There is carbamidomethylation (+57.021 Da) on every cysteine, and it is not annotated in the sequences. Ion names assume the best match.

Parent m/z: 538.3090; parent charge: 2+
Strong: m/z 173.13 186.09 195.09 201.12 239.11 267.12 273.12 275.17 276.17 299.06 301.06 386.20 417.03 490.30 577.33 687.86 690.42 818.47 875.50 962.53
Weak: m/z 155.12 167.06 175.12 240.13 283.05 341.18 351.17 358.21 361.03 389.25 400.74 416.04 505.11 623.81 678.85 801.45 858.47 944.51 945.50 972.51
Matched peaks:
mz,ion
175.12,y1 +R
276.17,y2 +T
389.25,y3 +I
490.30,y4 +T
577.33,y5 +S
690.42,y6 +L
818.47,y7 +Q
875.50,y8 +G
962.53,y9 +S
201.12,b2 +LS
386.20,b4 +GQ
801.45,y7-NH3
400.74,y7-H2O(2+)
858.47,y8-NH3
944.51,y9-H2O
945.50,y9-NH3
240.13,b3-H2O
173.13,a2
358.21,a4
186.09,GQ internal
273.12,SGQ internal
Putative IDs:
  LSGQLSTITR (0.99)
Mods: none; Chemical formula: C45H82N14O16; Monoisotopic mass: 1074.6033 Da; Precursor error: +0.1 ppm; Bond coverage: 9 of 9; Measured neutral mass: 1074.603 Da; Stretches of unproven order: none

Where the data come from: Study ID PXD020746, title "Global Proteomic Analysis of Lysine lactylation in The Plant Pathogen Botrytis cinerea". Sample conditions: organism: Botrytis cinerea; strain: B05.10; material: mycelium; genotype: wild type; medium: YEPD; extract: anti-lactyllysine enriched tryptic peptides. enzyme=trypsin. Acquired on Q Exactive HF with HCD.